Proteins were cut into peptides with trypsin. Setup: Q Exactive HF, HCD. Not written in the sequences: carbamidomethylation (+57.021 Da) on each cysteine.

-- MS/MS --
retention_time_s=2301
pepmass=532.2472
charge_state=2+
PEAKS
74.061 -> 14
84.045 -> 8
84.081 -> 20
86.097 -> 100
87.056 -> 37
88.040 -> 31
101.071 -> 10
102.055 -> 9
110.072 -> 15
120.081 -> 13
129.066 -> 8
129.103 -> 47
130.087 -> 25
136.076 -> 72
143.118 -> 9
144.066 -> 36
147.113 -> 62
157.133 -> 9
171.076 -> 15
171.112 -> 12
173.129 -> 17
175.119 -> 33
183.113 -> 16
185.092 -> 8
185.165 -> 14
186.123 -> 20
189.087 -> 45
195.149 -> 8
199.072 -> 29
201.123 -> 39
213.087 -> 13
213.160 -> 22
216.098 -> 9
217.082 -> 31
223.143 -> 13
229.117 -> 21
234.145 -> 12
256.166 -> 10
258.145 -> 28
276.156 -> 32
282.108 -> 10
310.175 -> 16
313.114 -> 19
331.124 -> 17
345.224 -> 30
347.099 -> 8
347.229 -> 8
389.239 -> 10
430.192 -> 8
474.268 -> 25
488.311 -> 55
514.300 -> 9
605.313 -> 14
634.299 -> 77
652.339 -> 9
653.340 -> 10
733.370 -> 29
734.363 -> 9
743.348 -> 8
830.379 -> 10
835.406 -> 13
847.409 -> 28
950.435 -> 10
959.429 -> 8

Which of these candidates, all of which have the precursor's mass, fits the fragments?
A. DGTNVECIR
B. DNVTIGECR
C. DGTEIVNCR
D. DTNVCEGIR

Answer: D
Count of matched b and y ions: 1 for A, 3 for B, 1 for C and 9 for D.

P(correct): 99%
Labelled peaks: L/I immonium at 86.097 | y5 at 634.299 | a2 at 189.087 | N immonium at 87.056 | y1 at 175.119 | a1 at 88.040 | b2 at 217.082 | y3 at 345.224 | b2-18 at 199.072 | y6 at 733.370 | y7 at 847.409 | y4 at 474.268 | b3-18 at 313.114 | b3 at 331.124 | T immonium at 74.061 | y7-17 at 830.379 | E immonium at 102.055 | E-18 immonium at 84.045 | b4 at 430.192